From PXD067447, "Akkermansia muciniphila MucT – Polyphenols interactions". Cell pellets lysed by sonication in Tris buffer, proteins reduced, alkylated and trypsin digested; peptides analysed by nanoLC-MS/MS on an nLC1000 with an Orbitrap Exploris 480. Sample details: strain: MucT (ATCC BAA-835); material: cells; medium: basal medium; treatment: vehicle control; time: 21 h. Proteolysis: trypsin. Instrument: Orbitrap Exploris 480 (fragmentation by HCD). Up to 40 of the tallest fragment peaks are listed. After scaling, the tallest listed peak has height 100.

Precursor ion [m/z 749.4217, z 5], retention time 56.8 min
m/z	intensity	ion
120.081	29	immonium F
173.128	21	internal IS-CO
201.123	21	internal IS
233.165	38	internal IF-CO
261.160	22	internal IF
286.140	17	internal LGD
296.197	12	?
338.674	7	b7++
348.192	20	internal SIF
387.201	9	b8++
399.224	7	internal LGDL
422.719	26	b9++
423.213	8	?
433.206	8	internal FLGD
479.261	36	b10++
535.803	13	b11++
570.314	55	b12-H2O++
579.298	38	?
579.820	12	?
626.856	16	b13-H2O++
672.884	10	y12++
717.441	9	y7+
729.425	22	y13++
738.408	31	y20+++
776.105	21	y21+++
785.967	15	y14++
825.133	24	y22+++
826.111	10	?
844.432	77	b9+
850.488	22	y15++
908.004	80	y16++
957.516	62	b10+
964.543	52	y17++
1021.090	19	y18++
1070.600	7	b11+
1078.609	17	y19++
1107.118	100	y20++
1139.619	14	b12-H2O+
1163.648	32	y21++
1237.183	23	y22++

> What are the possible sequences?
LGAHEAPPAIISIFLGDLLDEIIEQIEKGGTKKAR - very strong

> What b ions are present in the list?
b7, b8, b9, b10 and b11.